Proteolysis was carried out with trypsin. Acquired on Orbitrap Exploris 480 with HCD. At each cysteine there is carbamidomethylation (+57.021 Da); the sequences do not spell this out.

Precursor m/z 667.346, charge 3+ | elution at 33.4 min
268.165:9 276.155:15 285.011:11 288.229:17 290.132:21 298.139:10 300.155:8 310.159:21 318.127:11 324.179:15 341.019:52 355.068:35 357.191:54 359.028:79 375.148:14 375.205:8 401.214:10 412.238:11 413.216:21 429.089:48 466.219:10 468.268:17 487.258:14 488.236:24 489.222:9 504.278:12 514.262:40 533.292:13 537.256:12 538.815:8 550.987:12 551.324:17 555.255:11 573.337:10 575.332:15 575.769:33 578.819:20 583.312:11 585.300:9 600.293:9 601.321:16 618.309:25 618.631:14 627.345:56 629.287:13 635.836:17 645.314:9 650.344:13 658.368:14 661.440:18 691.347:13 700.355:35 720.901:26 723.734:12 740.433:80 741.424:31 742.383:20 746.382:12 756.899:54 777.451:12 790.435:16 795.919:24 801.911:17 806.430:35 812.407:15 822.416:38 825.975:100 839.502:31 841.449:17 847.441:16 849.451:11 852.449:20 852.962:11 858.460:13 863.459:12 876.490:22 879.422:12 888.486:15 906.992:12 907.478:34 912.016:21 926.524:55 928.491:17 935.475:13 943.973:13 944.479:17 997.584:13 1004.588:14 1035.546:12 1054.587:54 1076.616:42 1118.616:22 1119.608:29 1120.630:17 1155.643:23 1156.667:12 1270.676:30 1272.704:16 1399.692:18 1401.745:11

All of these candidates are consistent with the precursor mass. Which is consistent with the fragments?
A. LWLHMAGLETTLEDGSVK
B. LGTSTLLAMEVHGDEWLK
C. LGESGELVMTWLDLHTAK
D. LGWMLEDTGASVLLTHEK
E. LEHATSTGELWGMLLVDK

Answer: D
The b and y ions that match come to 1 for A, 2 for B, 2 for C, 20 for D and 1 for E.

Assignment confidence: 99%
What each peak is: 276.155 -> y2+, 413.216 -> y3+, 514.262 -> y4+, 627.345 -> y5+, 740.433 -> y6+, 839.502 -> y7+, 926.524 -> y8+, 997.584 -> y9+, 1054.587 -> y10+, 1155.643 -> y11+, 1270.676 -> y12+, 635.836 -> y12++, 1399.692 -> y13+, 700.355 -> y13++, 756.899 -> y14++, 822.416 -> y15++, 943.973 -> y17++, 357.191 -> b3+, 488.236 -> b4+, 601.321 -> b5+, 691.347 -> y13-H2O++, 583.312 -> b5-H2O+, 375.148 -> int GWM, 944.479 -> y17++ 13C